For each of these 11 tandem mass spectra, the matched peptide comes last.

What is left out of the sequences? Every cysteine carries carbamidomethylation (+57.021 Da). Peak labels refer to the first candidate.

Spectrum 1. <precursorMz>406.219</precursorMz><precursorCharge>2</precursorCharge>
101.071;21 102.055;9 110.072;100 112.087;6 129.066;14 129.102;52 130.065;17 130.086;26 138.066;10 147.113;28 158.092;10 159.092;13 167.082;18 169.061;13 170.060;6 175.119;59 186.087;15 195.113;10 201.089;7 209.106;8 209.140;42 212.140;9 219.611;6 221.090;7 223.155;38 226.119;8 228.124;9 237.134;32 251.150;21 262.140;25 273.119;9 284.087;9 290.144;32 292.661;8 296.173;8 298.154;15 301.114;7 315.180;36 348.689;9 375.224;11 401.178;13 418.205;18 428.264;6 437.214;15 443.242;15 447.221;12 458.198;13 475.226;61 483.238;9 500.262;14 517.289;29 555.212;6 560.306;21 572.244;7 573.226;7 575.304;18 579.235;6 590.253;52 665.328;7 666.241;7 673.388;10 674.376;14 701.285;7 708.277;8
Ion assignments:
y1+ +K 147.11
y2+ +D 262.14
y3+ +I 375.22
y5+ +AE 575.30
y6+ +V 674.38
b2+ +HV 237.13
b4+ +AE 437.21
b6+ +ID 665.33
y1-H2O+ 129.10
y1-NH3+ 130.09
a2+ 209.14
imm(E) 102.06
imm(H) 110.07
Assignment: HVAEIDK
Conf.: 99%
Modified residues: none
Theoretical neutral mass: 810.4236 Da
Species: Burkholderia thailandensis

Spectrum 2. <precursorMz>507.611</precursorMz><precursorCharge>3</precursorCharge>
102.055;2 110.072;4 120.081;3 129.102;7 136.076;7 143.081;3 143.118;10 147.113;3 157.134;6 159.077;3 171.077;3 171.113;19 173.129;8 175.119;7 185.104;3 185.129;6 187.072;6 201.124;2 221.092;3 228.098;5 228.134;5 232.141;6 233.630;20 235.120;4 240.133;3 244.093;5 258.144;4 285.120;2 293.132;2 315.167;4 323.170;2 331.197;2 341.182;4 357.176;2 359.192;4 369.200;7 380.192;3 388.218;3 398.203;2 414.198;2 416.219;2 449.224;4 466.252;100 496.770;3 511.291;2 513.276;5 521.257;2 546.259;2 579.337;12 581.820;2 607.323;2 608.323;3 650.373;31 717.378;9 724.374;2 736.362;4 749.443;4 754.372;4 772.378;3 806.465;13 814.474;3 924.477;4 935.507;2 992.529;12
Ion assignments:
y1+ +R 175.12
y2+ +G 232.14
y3+ +H 369.20
y3++ 185.10
y4+ +P 466.25
y4++ 233.63
y5+ +I 579.34
y6+ +A 650.37
y7+ +V 749.44
y8+ +G 806.47
y9+ +E 935.51
y10+ +G 992.53
y10++ 496.77
y12++ +GL 581.82
b2+ +LG 171.11
b3+ +S 258.14
b4+ +T 359.19
b5+ +G 416.22
b9+ 772.38
y4-NH3+ 449.22
b3-H2O+ 240.13
b4-H2O+ 341.18
b5-H2O+ 398.20
b6-H2O+ 511.29
b9-H2O+ 754.37
b11-H2O+ 924.48
a2+ 143.12
a4+ 331.20
a5+ 388.22
int. AI-CO 157.13
int. TG 159.08
int. AI 185.13
int. GE 187.07
int. GLG 228.13
int. PH 235.12
int. GEG 244.09
int. GLGE 357.18
imm(E) 102.06
imm(H) 110.07
Assignment: LGSTGLGEGVAIPHGR
Conf.: 99%
Modified residues: none
Theoretical neutral mass: 1519.8107 Da
Species: Burkholderia thailandensis

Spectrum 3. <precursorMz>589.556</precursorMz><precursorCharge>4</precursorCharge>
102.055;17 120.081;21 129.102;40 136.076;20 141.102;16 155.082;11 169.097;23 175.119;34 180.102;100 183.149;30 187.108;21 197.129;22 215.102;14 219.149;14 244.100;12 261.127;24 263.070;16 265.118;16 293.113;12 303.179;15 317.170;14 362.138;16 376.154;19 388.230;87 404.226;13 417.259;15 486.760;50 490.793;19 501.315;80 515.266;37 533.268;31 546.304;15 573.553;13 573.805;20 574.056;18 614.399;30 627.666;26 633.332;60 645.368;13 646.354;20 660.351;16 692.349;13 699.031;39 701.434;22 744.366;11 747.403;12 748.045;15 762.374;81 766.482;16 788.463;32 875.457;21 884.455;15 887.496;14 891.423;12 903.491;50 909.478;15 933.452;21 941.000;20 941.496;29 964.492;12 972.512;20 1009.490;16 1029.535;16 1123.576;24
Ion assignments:
y1+ +R 175.12
y3+ +NK 417.26
y4+ +E 546.30
y5+ +S 633.33
y5++ 317.17
y6+ +E 762.37
y7+ +I 875.46
y8+ +P 972.51
y8++ 486.76
y9+ +G 1029.54
y9++ 515.27
y16++ 884.46
y17++ +L 941.00
y17+++ 627.67
y19+++ +DV 699.03
y20+++ +M(+15.99) 748.05
b2+ +IM(+15.99) 261.13
b3+ +D 376.15
b13++ 692.35
y6-H2O+ 744.37
b2-CH4SO+ 197.13
parent-CH4SO++++ 573.55
int. M(+15.99)DV 362.14
imm(E) 102.06
parent-CH4SO++++ iso1 573.81
parent-CH4SO++++ iso2 574.06
y17++ iso1 941.50
Assignment: IM(+15.99)DVLGRPIDEAGPIESENKR
Conf.: 99%
Modified residues: oxidation on M2
Theoretical neutral mass: 2354.1900 Da
Species: Burkholderia thailandensis

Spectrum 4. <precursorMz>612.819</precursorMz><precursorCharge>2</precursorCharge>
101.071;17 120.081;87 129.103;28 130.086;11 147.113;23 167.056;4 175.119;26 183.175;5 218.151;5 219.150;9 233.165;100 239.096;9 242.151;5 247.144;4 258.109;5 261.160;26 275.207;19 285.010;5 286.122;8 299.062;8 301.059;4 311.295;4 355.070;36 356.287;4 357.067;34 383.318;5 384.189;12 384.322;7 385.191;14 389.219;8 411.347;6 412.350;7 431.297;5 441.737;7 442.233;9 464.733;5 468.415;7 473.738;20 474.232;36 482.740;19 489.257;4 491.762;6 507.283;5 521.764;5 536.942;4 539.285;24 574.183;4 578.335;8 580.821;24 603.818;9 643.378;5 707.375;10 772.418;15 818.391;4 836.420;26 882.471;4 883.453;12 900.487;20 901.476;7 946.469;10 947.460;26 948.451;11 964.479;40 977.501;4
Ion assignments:
y1+ +K 147.11
y2+ +K 275.21
y4+ +GV 431.30
y5+ +M(+15.99) 578.34
y6+ +E 707.38
y7+ +E 836.42
y8+ +Q 964.48
y8++ 482.74
y9++ +L 539.29
b2+ +FL 261.16
b3+ +Q 389.22
y1-H2O+ 129.10
y1-NH3+ 130.09
y6-CH4SO+ 643.38
y7-CH4SO+ 772.42
y8-H2O+ 946.47
y8-NH3+ 947.46
y8-H2O++ 473.74
y8-NH3++ 474.23
y9-CH4SO++ 507.28
a2+ 233.17
parent-CH4SO++ 580.82
parent-H2O++ 603.82
int. LQ 242.15
int. QE 258.11
imm(Q) 101.07
imm(F) 120.08
Assignment: FLQEEM(+15.99)GVKK
Conf.: 99%
Modified residues: oxidation on M6
Theoretical neutral mass: 1223.6220 Da
Species: Burkholderia thailandensis

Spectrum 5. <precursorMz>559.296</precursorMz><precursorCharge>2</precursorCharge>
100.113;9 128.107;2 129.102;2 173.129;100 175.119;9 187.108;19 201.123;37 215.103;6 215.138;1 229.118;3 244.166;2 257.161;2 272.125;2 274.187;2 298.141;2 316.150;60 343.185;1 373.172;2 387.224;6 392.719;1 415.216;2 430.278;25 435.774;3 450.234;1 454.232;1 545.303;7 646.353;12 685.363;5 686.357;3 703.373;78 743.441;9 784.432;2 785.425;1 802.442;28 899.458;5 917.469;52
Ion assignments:
y1+ +R 175.12
y2+ +V 274.19
y4+ +GV 430.28
y5+ +D 545.30
y6+ +T 646.35
y7+ +G 703.37
y8+ +V 802.44
y9+ +D 917.47
b2+ +SL 201.12
b3+ +D 316.15
b4+ +V 415.22
y2-NH3+ 257.16
y7-H2O+ 685.36
y7-H2O++ 343.19
y8-H2O+ 784.43
y8-H2O++ 392.72
y9-H2O+ 899.46
y9-H2O++ 450.23
b3-H2O+ 298.14
b5-H2O+ 454.23
a2+ 173.13
a4+ 387.22
int. DV-CO 187.11
int. DV 215.10
int. LD 229.12
int. DVG 272.13
int. DVGT 373.17
Assignment: SLDVGTDGVVR
Conf.: 99%
Modified residues: none
Theoretical neutral mass: 1116.5775 Da
Species: Burkholderia thailandensis

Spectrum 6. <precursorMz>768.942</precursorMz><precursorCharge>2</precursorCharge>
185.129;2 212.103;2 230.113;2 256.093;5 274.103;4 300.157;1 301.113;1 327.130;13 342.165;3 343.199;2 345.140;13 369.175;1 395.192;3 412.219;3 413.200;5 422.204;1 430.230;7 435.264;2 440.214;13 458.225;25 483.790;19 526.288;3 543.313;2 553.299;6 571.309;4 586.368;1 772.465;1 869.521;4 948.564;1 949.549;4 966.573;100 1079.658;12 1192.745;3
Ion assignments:
y5+ 586.37
y7+ +SV 772.47
y8+ +P 869.52
y8++ 435.26
y9+ +P 966.57
y9++ 483.79
y10+ +I 1079.66
y11+ +L 1192.75
b3+ +DGT 274.10
b4+ +A 345.14
b5+ +L 458.23
b6+ +I 571.31
y9-H2O+ 948.56
y9-NH3+ 949.55
b3-H2O+ 256.09
b4-H2O+ 327.13
b5-H2O+ 440.21
b6-H2O+ 553.30
a5+ 430.23
a6+ 543.31
int. AL 185.13
int. GTA-H2O 212.10
int. GTA 230.11
int. GTAL 343.20
Assignment: DGTALIPPSVIALNR
Conf.: 99%
Modified residues: none
Theoretical neutral mass: 1535.8671 Da
Species: Burkholderia thailandensis

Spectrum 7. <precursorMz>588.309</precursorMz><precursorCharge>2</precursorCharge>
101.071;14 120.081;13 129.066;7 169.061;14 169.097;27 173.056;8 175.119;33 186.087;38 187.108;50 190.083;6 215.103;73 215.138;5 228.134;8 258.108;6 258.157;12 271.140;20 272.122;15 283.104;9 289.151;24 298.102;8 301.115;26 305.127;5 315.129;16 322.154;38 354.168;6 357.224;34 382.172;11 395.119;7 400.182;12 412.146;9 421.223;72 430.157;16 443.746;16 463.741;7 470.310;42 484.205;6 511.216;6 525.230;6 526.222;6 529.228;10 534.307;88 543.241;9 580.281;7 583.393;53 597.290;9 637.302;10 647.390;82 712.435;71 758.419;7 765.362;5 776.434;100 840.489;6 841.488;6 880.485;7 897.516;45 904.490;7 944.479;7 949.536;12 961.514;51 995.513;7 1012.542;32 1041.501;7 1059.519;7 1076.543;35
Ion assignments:
y1+ +R 175.12
y2+ +M(+15.99) 322.15
y3+ +V 421.22
y4+ +L 534.31
y5+ +L 647.39
y6+ +E 776.43
y7+ +Q 904.49
y8+ +G 961.51
y9+ +D 1076.54
b2+ +VD 215.10
b3+ +G 272.12
b4+ +Q 400.18
b5+ +E 529.23
y2-CH4SO+ 258.16
y2-NH3+ 305.13
y3-CH4SO+ 357.22
y4-CH4SO+ 470.31
y5-CH4SO+ 583.39
y6-CH4SO+ 712.44
y6-H2O+ 758.42
y7-CH4SO+ 840.49
y7-H2O++ 443.75
y8-CH4SO+ 897.52
y8-NH3+ 944.48
y9-CH4SO+ 1012.54
y9-NH3+ 1059.52
b4-H2O+ 382.17
b5-H2O+ 511.22
a2+ 187.11
int. DG 173.06
int. GQ 186.09
int. QE 258.11
int. DGQ 301.12
int. GQE 315.13
int. DGQE 430.16
imm(Q) 101.07
Assignment: VDGQELLVM(+15.99)R
Conf.: 99%
Modified residues: oxidation on M9
Theoretical neutral mass: 1174.6016 Da
Species: Burkholderia thailandensis

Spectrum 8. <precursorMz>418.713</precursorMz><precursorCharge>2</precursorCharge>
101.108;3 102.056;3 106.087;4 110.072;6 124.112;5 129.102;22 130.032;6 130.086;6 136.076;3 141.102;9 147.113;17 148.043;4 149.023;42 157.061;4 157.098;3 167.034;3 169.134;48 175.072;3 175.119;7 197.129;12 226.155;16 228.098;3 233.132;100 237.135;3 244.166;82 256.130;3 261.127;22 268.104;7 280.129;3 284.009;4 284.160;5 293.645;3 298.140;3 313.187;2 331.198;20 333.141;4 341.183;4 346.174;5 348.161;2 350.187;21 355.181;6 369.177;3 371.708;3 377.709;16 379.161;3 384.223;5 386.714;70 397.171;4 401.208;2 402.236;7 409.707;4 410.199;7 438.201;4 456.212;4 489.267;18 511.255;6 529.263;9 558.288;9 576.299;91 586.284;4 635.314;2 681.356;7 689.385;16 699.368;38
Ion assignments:
y1+ +K 147.11
y2+ +P 244.17
y3+ +S 331.20
y4+ +A 402.24
y5+ +S 489.27
y6+ +S 576.30
y7+ +L 689.39
b2+ +M(+15.99)L 261.13
b3+ +S 348.16
y1-H2O+ 129.10
y1-NH3+ 130.09
y2-H2O+ 226.16
y3-H2O+ 313.19
y4-H2O+ 384.22
y6-H2O+ 558.29
b2-CH4SO+ 197.13
b3-CH4SO+ 284.16
b6-CH4SO+ 529.26
a2+ 233.13
parent-CH4SO++ 386.71
parent-H2O++ 409.71
parent-NH3++ 410.20
int. SS-H2O 157.06
int. SS 175.07
int. ASP 256.13
int. SSAS 333.14
imm(K) 101.11
Assignment: M(+15.99)LSSASPK
Conf.: 99%
Modified residues: oxidation on M1
Theoretical neutral mass: 835.4110 Da
Species: Burkholderia thailandensis

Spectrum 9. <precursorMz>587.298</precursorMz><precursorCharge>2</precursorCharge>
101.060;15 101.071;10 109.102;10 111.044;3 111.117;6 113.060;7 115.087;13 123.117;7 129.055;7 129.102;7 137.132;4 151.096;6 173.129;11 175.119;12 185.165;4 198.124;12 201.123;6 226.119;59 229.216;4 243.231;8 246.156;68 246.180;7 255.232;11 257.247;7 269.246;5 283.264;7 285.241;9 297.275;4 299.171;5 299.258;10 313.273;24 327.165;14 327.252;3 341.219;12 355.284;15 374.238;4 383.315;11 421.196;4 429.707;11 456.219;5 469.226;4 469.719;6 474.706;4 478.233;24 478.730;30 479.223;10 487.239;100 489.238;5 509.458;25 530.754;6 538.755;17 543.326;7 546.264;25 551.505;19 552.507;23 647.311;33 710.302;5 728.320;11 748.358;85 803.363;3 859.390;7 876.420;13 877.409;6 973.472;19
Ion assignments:
y1+ +R 175.12
y2+ +A 246.16
y5+ +GAD 489.24
y6+ +G 546.26
y7+ +T 647.31
y8+ +T 748.36
y9+ +Q 876.42
y10+ +P 973.47
y10++ 487.24
y11++ +S 530.75
b2+ +LS 201.12
y9-NH3+ 859.39
y9-H2O++ 429.71
y10-H2O++ 478.23
y10-NH3++ 478.73
a2+ 173.13
int. PQ-CO 198.12
int. PQ 226.12
int. PQT 327.17
imm(Q) 101.07
Assignment: LSPQTTGGADAR
Conf.: 99%
Modified residues: none
Theoretical neutral mass: 1172.5786 Da
Species: Burkholderia thailandensis

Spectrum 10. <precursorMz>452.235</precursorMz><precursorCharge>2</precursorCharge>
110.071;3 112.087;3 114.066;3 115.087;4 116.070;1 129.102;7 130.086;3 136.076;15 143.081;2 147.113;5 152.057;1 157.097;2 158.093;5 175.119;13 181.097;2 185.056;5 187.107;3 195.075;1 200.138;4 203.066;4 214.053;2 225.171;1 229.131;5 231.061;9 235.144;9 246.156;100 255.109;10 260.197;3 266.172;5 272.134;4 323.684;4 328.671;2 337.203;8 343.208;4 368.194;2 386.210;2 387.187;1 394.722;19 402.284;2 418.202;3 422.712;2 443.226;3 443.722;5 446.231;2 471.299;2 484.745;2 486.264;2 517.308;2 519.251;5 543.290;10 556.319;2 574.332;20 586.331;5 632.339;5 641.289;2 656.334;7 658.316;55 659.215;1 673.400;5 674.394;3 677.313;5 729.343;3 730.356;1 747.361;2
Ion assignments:
y1+ +R 175.12
y2+ +A 246.16
y4+ +GD 418.20
y5+ +T 519.25
y6+ +L 632.34
y7++ +R 394.72
b2+ +DR 272.13
b4+ +LT 486.26
b5+ +G 543.29
b6+ +D 658.32
b7+ +A 729.34
y1-NH3+ 158.09
y2-NH3+ 229.13
y7-NH3++ 386.21
b2-NH3+ 255.11
b3-NH3+ 368.19
b6-NH3+ 641.29
parent-H2O++ 443.23
parent-NH3++ 443.72
int. LTGD 387.19
imm(R-NH3) 112.09
Assignment: DRLTGDAR
Conf.: 99%
Modified residues: none
Theoretical neutral mass: 902.4570 Da
Species: Burkholderia thailandensis

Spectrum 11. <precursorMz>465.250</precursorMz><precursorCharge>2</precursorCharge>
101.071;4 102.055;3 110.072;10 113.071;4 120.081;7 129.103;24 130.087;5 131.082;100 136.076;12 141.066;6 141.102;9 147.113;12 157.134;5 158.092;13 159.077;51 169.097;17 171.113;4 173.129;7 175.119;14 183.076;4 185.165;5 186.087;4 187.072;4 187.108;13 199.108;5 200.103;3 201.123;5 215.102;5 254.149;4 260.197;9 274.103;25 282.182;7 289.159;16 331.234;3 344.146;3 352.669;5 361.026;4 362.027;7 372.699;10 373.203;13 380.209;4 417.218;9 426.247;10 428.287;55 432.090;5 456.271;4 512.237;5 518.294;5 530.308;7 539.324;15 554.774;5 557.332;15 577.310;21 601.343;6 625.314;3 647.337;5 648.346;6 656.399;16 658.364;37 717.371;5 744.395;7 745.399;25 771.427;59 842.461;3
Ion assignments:
y1+ +K 147.11
y2+ +L 260.20
y3+ +A 331.23
y4+ +P 428.29
y5+ +E 557.33
y6+ +V 656.40
y7+ +D 771.43
y8+ +A 842.46
b2+ +SA 159.08
b3+ +D 274.10
y1-H2O+ 129.10
y1-NH3+ 130.09
y5-H2O+ 539.32
b2-H2O+ 141.07
a2+ 131.08
int. PA-CO 141.10
int. PA 169.10
int. AD 187.07
int. DV-CO 187.11
int. DV 215.10
int. PAL 282.18
int. DVE 344.15
imm(E) 102.06
Assignment: SADVEPALK
Conf.: 99%
Modified residues: none
Theoretical neutral mass: 928.4866 Da
Species: Burkholderia thailandensis

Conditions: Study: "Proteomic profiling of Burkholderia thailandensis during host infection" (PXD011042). Organisms in this study: Homo sapiens and Burkholderia thailandensis. The digestion used trypsin. Instrument of acquisition: Q Exactive.